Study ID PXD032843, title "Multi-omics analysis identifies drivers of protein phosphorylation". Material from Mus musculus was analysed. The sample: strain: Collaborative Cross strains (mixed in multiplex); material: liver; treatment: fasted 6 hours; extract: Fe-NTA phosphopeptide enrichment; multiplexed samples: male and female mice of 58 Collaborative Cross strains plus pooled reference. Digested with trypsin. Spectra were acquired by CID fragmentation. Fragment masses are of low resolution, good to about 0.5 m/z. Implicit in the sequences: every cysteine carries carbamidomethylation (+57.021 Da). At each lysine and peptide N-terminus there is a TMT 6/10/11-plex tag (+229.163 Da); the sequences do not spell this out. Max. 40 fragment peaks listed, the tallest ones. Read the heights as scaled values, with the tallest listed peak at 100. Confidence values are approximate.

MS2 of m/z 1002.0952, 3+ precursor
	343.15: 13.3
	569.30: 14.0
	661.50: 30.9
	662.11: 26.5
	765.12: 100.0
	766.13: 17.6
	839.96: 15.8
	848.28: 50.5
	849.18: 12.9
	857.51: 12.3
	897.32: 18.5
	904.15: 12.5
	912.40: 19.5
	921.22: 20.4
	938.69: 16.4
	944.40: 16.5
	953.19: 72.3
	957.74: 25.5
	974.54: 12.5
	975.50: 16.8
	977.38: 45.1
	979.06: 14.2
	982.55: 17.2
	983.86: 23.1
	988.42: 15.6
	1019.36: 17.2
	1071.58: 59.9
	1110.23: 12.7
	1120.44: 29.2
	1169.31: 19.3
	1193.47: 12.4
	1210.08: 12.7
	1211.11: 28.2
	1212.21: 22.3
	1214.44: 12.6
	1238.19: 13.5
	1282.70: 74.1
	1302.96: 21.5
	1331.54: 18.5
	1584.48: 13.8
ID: LPELNWRS[+79.9663]DEEDEDSDFGEEQR, almost certain
Modified residues: phosphorylation on S8
Elemental formula: C120[13C]4H184N32[15N]O52P
Error: +0.9 ppm
Explained intensity: 66%
Cleavages seen: 9 of 21
Protein: Glycerol-3-phosphate acyltransferase 1, mitochondrial (Gpam, Q61586)
Order not shown by the fragments: L4-W6, R7-D9, E13-D14, S15-D16, F17-R22
Fragment ions:
	343.15: 13.3 = b1
	569.30: 14.0 = b3
	661.50: 30.9 = b9-H3PO4 2+
	662.11: 26.5 = ?
	765.12: 100.0 = y6
	766.13: 17.6 = y6 13C
	839.96: 15.8 = b11 2+
	848.28: 50.5 = b12-H3PO4 2+
	849.18: 12.9 = ?
	857.51: 12.3 = ?
	897.32: 18.5 = b12 2+
	904.15: 12.5 = ?
	912.40: 19.5 = ?
	921.22: 20.4 = ?
	938.69: 16.4 = ?
	944.40: 16.5 = ?
	953.19: 72.3 = b13-H2O 2+ or b13-NH3 2+
	957.74: 25.5 = ?
	974.54: 12.5 = ?
	975.50: 16.8 = ?
	977.38: 45.1 = ?
	979.06: 14.2 = ?
	982.55: 17.2 = b6
	983.86: 23.1 = ?
	988.42: 15.6 = ?
	1019.36: 17.2 = b14 2+
	1071.58: 59.9 = b16-H3PO4 2+
	1110.23: 12.7 = ?
	1120.44: 29.2 = b16 2+ or b7-H2O
	1169.31: 19.3 = y19-H3PO4 2+
	1193.47: 12.4 = ?
	1210.08: 12.7 = ?
	1211.11: 28.2 = y10
	1212.21: 22.3 = y10 13C
	1214.44: 12.6 = ?
	1238.19: 13.5 = b19-H3PO4 2+
	1282.70: 74.1 = y20 2+
	1302.96: 21.5 = b20-H3PO4 2+
	1331.54: 18.5 = y21 2+
	1584.48: 13.8 = y13